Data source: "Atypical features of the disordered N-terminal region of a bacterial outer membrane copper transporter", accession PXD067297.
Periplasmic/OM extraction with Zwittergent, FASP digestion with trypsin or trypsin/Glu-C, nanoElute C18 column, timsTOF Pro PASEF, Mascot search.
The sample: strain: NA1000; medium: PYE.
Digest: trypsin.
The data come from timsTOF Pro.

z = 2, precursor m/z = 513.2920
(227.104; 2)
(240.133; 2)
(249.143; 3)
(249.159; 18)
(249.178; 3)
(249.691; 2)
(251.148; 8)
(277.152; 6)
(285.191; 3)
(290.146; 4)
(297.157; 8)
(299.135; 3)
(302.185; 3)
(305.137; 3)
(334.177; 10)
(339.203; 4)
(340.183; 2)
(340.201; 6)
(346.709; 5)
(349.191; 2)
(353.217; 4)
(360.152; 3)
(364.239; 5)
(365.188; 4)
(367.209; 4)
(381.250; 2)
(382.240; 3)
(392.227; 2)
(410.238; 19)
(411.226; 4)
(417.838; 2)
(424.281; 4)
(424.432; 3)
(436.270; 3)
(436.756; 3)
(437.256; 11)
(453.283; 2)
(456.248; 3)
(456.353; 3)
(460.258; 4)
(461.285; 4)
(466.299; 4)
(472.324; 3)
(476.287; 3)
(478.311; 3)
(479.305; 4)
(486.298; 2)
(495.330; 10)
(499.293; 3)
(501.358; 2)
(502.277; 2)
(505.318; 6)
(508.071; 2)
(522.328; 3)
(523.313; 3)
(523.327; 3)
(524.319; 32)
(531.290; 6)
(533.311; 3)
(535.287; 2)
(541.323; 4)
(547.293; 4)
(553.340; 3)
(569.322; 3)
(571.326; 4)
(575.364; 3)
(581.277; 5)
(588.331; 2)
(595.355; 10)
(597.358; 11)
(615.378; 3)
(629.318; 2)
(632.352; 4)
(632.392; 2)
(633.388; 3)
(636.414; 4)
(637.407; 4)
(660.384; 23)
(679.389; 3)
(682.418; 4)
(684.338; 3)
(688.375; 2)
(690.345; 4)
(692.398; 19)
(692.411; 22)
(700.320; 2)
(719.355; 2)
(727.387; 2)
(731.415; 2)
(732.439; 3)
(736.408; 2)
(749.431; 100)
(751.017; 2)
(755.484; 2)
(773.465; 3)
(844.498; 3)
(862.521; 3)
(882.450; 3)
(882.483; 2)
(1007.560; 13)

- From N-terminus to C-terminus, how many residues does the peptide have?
  A total of 10 residues.

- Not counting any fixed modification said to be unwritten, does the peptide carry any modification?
  No modifications to list.

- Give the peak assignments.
  340.201: y3; 453.283: y4; 524.319: y5; 595.355: y6; 692.411: y7; 346.709: y7++; 749.431: y8; 862.521: y9; 277.152: b2; 334.177: b3; 249.159: a2; 240.133: internal PAA; 297.157: internal GPAA; 339.203: internal LGPA; 353.217: internal PAAL; 364.239: internal LLH

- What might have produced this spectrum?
  YLGPAALLHA (99%)

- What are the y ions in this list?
  y3, y4, y5, y6, y7, y8 and y9.

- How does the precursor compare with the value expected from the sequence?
  Theory gives m/z 513.2926; the error is then -1.1 ppm.

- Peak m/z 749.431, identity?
  For m/z 749.431, the assignment is y8: the last 8 residues (GPAALLHA), charge 1+.

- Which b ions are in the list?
  b2 and b3.